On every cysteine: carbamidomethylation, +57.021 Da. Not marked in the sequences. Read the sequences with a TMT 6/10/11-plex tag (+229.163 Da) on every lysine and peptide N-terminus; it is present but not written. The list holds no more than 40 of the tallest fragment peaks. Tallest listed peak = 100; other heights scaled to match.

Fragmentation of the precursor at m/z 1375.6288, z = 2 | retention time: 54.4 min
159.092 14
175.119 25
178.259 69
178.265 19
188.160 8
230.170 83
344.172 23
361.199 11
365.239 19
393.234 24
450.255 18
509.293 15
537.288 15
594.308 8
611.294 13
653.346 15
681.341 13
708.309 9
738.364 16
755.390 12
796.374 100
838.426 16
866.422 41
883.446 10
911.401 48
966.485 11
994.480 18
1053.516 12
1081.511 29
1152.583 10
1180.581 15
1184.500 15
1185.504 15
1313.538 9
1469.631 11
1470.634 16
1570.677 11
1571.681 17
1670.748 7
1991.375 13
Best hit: YGSGSGQQSVTGVEASDDANSYWR - very strong, 99%
Elemental formula: C113[13C]4H173N32[15N]O44
Mass error: +0.4 ppm
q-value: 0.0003
Measured neutral mass: 2749.243 Da
Residues whose order the peaks leave open: G12-V13, A15-D17, A19-N20, S21-Y22
Peak identities: {"y(1)": 175.119, "y(2)": 361.199, "y(4)": 611.294, "y(6)": 796.374, "y(7)": 911.401, "y(10)": 1184.500, "y(11)": 1313.538, "y(13)": 1469.631, "y(14)": 1570.677, "b(1)": 393.234, "b(2)": 450.255, "b(3)": 537.288, "b(4)": 594.308, "b(5)": 681.341, "b(6)": 738.364, "b(7)": 866.422, "b(8)": 994.480, "b(9)": 1081.511, "b(10)": 1180.581, "y(2)-NH3": 344.172, "y(5)-NH3": 708.309, "a(1)": 365.239, "a(3)": 509.293, "a(5)": 653.346, "a(7)": 838.426, "a(8)": 966.485, "a(9)": 1053.516, "a(10)": 1152.583, "immonium W": 159.092, "cleaved tag": 230.170, "y(10) iso1": 1185.504, "y(13) iso1": 1470.634, "y(14) iso1": 1571.681}

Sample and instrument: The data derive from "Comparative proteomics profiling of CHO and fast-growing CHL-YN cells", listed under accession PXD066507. Organism(s): Cricetulus griseus. Conditions of this sample: tmt channels: CHO-K1-IgG cells, CHL-YN-IgG cells, lung tissue (triplicates); fraction: 23. The protease here was trypsin. Mass spectrometer: Orbitrap Fusion Lumos. Fragmentation method: HCD.